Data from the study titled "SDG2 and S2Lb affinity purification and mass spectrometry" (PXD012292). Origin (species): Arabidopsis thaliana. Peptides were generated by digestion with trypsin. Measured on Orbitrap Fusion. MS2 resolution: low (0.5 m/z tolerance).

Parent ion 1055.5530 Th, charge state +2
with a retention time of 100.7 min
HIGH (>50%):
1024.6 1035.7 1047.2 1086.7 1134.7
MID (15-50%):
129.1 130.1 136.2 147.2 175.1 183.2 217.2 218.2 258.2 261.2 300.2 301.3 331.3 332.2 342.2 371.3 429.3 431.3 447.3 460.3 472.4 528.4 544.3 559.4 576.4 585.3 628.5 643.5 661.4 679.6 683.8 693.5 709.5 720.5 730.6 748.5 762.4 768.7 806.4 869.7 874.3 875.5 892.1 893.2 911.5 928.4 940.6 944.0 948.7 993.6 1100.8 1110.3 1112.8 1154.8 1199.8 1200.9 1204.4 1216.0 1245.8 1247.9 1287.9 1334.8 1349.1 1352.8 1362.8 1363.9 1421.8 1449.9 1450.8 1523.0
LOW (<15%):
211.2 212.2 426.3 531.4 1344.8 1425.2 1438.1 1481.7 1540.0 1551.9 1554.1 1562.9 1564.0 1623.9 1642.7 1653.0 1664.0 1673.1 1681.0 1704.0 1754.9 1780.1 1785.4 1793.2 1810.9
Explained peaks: 129.1 -> y1-H2O; 136.2 -> imm(Y); 147.2 -> y1; 218.2 -> y2; 300.2 -> b2-H2O; 301.3 -> b2-NH3; 331.3 -> y3; 429.3 -> b3-H2O; 447.3 -> b3; 460.3 -> y4; 531.4 -> b4-NH3; 559.4 -> y5; 643.5 -> b5-H2O; 661.4 -> b5; 720.5 -> a6; 748.5 -> b6; 911.5 -> b7; 1024.6 -> b8; 1086.7 -> y10; 1199.8 -> y11; 1200.9 -> y11+i; 1344.8 -> y12-H2O; 1362.8 -> y12; 1363.9 -> y12+i; 1449.9 -> y13; 1450.8 -> y13+i; 1551.9 -> b13; 1562.9 -> y14; 1564.0 -> y14+i; 1664.0 -> y15; 1780.1 -> b15; 1793.2 -> y16
Top candidate: [+42.0106]-KFETLSYLPDLSDVELAK 0.70
Measured neutral mass: 2109.091 Da